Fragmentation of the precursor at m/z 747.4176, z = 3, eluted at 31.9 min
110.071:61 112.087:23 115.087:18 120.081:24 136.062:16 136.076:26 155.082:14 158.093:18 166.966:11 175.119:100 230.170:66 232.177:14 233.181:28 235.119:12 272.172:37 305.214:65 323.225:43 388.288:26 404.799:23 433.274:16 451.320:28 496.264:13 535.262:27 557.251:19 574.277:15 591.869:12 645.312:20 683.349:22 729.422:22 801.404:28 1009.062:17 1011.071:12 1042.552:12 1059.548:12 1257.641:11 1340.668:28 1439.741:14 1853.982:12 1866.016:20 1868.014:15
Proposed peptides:
1) (tmtpro)-K(tmtpro)VM(ox)AQGSIGVAPGMNR 90%
Modifications: a TMTpro tag on the N-terminus, a TMTpro tag on K1 and oxidation on M3
Molecular formula: C83[13C]14H168N24[15N]4O27S2
Mass error: -5.2 ppm
Intensity explained: 35%
Cleavages seen: 6 of 15
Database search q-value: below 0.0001
Protein match: Histone-lysine N-methyltransferase 2D (KMT2D, O14686)
Protein's organism: Homo sapiens
Precursor neutral mass: 2239.231 Da
Order not shown by the fragments: K1-M3, A4-Q5, G6-I8, G9-V10, P12-N15
Assigned peaks: immonium R-NH3 (112.087), y1-NH3 (158.093), y1 (175.119), cleaved tag (305.214), y5-NH3 (557.251), y5 (574.277), b5^2+ (591.869), y6 (645.312), y8 (801.404), y13 (1257.641), y14-CH4SO (1340.668), y15-CH4SO (1439.741)

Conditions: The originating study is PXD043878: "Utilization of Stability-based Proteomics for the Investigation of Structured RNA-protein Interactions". The biological material was derived from Homo sapiens. Sample details: strain: LNCaP; material: nuclear lysate. Digestion of the proteins employed trypsin. Acquired on Orbitrap Exploris 480 with HCD.